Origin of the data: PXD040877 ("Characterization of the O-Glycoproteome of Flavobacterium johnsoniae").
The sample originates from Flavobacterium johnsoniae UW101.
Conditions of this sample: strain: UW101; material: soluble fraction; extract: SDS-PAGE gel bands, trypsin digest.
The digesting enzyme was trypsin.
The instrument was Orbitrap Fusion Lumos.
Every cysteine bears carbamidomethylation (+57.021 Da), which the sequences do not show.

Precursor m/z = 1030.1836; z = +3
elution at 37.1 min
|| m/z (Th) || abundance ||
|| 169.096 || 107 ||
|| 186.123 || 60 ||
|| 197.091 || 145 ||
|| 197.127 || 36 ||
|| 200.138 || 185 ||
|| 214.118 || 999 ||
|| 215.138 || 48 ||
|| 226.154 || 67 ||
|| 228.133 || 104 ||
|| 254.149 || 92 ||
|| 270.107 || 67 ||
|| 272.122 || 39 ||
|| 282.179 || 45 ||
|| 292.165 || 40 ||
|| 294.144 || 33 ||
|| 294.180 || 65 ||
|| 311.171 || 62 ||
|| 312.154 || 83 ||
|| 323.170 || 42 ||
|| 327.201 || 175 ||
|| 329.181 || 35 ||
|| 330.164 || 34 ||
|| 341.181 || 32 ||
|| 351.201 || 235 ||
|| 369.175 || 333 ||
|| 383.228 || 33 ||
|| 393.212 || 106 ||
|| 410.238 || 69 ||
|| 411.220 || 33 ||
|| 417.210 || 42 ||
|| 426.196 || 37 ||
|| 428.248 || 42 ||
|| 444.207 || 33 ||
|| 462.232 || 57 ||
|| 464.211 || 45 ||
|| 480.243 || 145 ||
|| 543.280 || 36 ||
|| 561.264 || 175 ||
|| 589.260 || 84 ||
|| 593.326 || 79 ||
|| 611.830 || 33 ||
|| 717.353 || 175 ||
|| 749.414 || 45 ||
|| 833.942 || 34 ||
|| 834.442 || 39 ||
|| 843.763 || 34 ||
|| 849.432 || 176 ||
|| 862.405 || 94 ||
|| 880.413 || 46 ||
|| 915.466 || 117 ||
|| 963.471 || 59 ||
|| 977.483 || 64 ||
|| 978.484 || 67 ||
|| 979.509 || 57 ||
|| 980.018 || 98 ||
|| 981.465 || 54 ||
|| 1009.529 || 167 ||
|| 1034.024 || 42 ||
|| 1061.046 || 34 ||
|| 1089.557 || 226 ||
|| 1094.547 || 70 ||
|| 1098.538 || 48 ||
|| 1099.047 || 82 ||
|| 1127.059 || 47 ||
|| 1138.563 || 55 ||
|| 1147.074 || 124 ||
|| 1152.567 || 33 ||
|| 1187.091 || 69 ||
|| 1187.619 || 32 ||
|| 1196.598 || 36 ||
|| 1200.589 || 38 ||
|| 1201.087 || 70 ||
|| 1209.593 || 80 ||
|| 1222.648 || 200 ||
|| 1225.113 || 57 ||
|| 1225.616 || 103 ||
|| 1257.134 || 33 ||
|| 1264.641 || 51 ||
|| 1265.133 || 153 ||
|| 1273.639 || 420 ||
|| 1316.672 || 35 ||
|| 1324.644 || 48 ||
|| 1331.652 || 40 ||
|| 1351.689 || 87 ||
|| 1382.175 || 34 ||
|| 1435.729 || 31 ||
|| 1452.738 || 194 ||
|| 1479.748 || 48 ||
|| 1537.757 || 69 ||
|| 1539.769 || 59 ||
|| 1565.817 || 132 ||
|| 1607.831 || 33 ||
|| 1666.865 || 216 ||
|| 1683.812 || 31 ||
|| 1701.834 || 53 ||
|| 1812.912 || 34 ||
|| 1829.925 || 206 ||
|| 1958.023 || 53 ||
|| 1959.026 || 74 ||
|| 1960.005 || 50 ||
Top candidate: VNLTDPGVN(deam)GYKYTLTEGRPYGVIEGFK
Assignment confidence: 0.99
Mods: deamidation on N9; Calculated mass: 3087.5553 Da; Matched intensity: 73%; Backbone bonds with an ion: 22 of 27; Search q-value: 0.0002; Measured neutral mass: 3087.529 Da
What each peak is: 186.123 = a2 | 197.091 = b2-NH3 | 197.127 = int LT-H2O | 200.138 = int NL-CO | 214.118 = b2 | 215.138 = int LT | 228.133 = int NL | 254.149 = int PGV | 270.107 = int DPG | 272.122 = int GVN(deam) | 292.165 = int YK | 294.180 = y2 | 311.171 = int NLT-H2O | 312.154 = int LTD-H2O | 327.201 = b3 | 329.181 = int NLT | 330.164 = int LTD | 351.201 = y3 | 369.175 = int DPGV | 393.212 = int KYT | 410.238 = b4-H2O | 411.220 = b4-NH3 | 417.210 = int PYGV | 426.196 = int PGVN(deam)G | 428.248 = b4 | 444.207 = int NLTD | 462.232 = y4-H2O | 464.211 = int N(deam)GYK | 480.243 = y4 | 543.280 = b5 | 589.260 = int PGVN(deam)GY | 593.326 = y5 | 611.830 = y11 2+ | 749.414 = y7 | 833.942 = y15 2+ | 834.442 = y15 2+ M+1 | 915.466 = y16 2+ | 979.509 = y17 2+ | 980.018 = y17 2+ M+1 | 1009.529 = y9 | 1061.046 = y18 2+ | 1089.557 = y19 2+ | 1138.563 = y20-NH3 2+ | 1147.074 = y20 2+ | 1196.598 = y21 2+ | 1222.648 = y11 | 1225.113 = y22 2+ | 1225.616 = y22 2+ M+1 | 1264.641 = y23-H2O 2+ | 1265.133 = y23-NH3 2+ | 1273.639 = y23 2+ | 1351.689 = y12 | 1435.729 = y13-NH3 | 1452.738 = y13 | 1565.817 = y14 | 1666.865 = y15 | 1812.912 = y16-NH3 | 1829.925 = y16 | 1958.023 = y17 | 1959.026 = y17 M+1